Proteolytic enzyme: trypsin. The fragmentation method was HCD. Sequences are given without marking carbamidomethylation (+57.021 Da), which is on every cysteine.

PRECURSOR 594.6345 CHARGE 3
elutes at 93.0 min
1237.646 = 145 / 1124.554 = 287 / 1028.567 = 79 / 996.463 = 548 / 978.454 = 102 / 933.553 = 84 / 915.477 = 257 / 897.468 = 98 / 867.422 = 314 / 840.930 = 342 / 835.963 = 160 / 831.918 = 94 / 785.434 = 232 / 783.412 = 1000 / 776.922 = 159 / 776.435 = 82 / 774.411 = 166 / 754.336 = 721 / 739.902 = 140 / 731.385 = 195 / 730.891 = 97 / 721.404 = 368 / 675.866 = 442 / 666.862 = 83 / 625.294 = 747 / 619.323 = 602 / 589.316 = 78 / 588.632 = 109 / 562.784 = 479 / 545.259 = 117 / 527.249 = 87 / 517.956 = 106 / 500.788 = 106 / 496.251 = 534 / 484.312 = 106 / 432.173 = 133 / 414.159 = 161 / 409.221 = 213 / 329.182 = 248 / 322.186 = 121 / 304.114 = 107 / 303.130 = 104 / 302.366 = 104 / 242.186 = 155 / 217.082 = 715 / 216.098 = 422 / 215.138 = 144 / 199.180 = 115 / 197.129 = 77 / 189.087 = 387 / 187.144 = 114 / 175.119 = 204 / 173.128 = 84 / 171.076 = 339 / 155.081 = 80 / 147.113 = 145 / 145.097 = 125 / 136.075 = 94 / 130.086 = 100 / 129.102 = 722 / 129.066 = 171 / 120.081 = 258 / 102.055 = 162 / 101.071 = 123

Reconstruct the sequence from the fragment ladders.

The neutral mass calculated from the precursor m/z 594.6345 and charge 3+ is 1780.882 Da.

y ions: C-terminus first, starting mass water plus a proton (19.018):
y1 175.119: +156.101 = R
y2 322.186: +147.067 = F
y3 409.221: +87.035 = S
y4 496.251: +87.030 = S
y5 625.294: +129.043 = E
y6 754.336: +129.042 = E
y7 867.422: +113.086 = L/I
y8 996.463: +129.041 = E
y9 1124.554: +128.091 = K
y10 1237.646: +113.092 = L/I
Final y -> MH+: 544.24 = a stretch that the mass alone does not identify

Beginning at a proton (1.007), read the b ions from the N-terminus:
b2 217.082: +216.075 = a gap (could be D + T, or E + S, in either order)
b3 304.114: +87.032 = S
b4 432.173: +128.059 = Q
b5 545.259: +113.086 = L/I
b? 915.477: +370.218 = a stretch that the mass alone does not identify
b? 1028.567: +113.090 = L/I

Partial sequence: [gap 216.075]SQLLKELEESSFR. L is written for L/I.

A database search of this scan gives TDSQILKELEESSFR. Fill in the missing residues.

Gap 216.075 -> TD (216.075)
The whole peptide comes to 1780.884 Da, against 1780.882 measured.

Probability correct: 0.99
Fragment ions:
Imm-Q 101.071
Imm-E 102.055
Imm-F 120.081
y1 175.119
a2 189.087
internal-SQ 216.098
b2 217.082
internal-LK 242.186
b3 304.114
y2 322.186
internal-SQI 329.182
y3 409.221
b4-H2O 414.159
b4 432.173
internal-ILKE 484.312
y4 496.251
b5-H2O 527.249
b5 545.259
y9²⁺ 562.784
precursor-H2O³⁺ 588.632
y10²⁺ 619.323
y5 625.294
y11-H2O²⁺ 666.862
y11²⁺ 675.866
y12-H2O²⁺ 730.891
y12-NH3²⁺ 731.385
y12²⁺ 739.902
y6 754.336
y13-H2O²⁺ 774.411
y13²⁺ 783.412
y14-H2O²⁺ 831.918
y14²⁺ 840.930
y7 867.422
b8-H2O 897.468
b8 915.477
y8-H2O 978.454
y8 996.463
b9 1028.567
y9 1124.554
y10 1237.646